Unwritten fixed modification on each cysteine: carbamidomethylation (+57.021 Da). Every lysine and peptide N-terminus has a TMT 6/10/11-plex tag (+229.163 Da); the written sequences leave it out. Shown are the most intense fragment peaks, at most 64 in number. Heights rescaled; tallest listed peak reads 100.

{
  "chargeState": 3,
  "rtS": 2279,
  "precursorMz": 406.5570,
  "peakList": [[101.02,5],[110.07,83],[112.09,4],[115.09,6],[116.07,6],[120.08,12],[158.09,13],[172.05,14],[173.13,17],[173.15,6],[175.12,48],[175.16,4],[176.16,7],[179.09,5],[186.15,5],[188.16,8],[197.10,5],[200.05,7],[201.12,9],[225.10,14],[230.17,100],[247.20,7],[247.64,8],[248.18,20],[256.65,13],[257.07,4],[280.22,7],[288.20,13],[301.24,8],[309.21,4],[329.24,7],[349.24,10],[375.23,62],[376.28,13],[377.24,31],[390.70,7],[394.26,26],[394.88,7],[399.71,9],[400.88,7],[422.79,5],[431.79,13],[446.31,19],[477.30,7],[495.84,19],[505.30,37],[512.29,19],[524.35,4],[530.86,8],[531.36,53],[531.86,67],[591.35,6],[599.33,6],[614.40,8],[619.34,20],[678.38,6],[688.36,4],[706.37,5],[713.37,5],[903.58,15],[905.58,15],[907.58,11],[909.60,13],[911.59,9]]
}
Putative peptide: FQNSHSLR - 99%
PTMs: only the fixed ones; Chemical formula: C50[13C]4H85N16[15N]O15; Precursor mass error: -2.0 ppm; Backbone bonds with an ion: 7 of 7; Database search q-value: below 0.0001; Protein: MKIAA0218 protein (Tatdn2, Q571H2); Taxon: Mus musculus; Order not shown by the fragments: none
Explained peaks: y1 175.12, y2 288.20, y3 375.23, y4 512.29, y4(2+) 256.65, y5 599.33, y6 713.37, b1 377.24, b2 505.30, b3 619.34, b4 706.37, y1-NH3 158.09, y4-H2O(2+) 247.64, b4-H2O 688.36, a1 349.24, a2 477.30, a3 591.35, a4 678.38, precursor-NH3(3+) 400.88, internal SL-CO 173.13, internal SH-CO 197.10, internal SL 201.12, internal SH 225.10, H immonium 110.07, R-NH3 immonium 112.09, F immonium 120.08, tag ion 230.17

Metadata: Species: Mus musculus. Affinity purification of biotin-tagged PI3K p110δ from primary mouse CD4+ T cells, compared with control purifications from BirA-only mice, identifies the p110δ interactome. Purifications from unstimulated and TCR-stimulated cells were compared, and the interactome of naïve CD4+ T cells was compared with that of IL-2-expanded T cell blasts. Three independent experiments were TMT10plex-labelled and pooled. Sample conditions: material: CD4+ T cell blasts; extract: streptavidin affinity purification; mixed: p110δ-AviTag vs control pull-down, unstimulated vs TCR-stimulated. The digesting enzyme was trypsin. Setup: Q Exactive Plus, HCD.